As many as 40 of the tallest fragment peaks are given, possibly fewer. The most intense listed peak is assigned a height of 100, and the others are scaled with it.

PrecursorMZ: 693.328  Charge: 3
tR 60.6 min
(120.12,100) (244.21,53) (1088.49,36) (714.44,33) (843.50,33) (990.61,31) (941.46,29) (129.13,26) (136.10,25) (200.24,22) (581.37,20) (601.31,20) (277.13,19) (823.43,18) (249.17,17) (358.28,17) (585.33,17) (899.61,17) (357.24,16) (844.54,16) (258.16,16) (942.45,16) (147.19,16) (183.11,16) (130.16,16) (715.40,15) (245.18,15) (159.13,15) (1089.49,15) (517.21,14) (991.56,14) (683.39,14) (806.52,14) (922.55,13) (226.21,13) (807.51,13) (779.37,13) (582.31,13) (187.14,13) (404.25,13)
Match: GSEHGITSDGFFELEDLPK
Certainty: secure
Mods: none
Formula: C92H136N22O33
Bond coverage: 9 of 18
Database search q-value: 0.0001
Organism: Exaiptasia diaphana
Neutral mass: 2076.962 Da
Peak annotations:
(120.12,100)[Imm-F] (244.21,53)[y2+] (1088.49,36)[b11+] (714.44,33)[y6+] (843.50,33)[y7+] (990.61,31)[y8+] (941.46,29)[b10+] (129.13,26)[y1-H2O+] (136.10,25)[?] (200.24,22)[?] (581.37,20)[b6+] (601.31,20)[y5+] (277.13,19)[?] (823.43,18)[?] (249.17,17)[?] (358.28,17)[?] (585.33,17)[?] (899.61,17)[?] (357.24,16)[y3+] (844.54,16)[y7+ 13C] (258.16,16)[?] (942.45,16)[b10+ 13C] (147.19,16)[y1+] (183.11,16)[?] (130.16,16)[?] (715.40,15)[y6+ 13C] (245.18,15)[?] (159.13,15)[?] (1089.49,15)[b11+ 13C] (517.21,14)[?] (991.56,14)[y8+ 13C] (683.39,14)[?] (806.52,14)[?] (922.55,13)[?] (226.21,13)[y2-H2O+] (807.51,13)[?] (779.37,13)[?] (582.31,13)[?] (187.14,13)[?] (404.25,13)[?]

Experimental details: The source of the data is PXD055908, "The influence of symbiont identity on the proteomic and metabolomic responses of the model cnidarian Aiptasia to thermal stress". Derived from Exaiptasia diaphana. Recorded for this sample: material: host tissue fraction (symbionts removed). The protease here was trypsin. Acquired on Orbitrap Fusion Lumos with HCD. Fragments were measured at unit resolution, so match them within 0.5 m/z.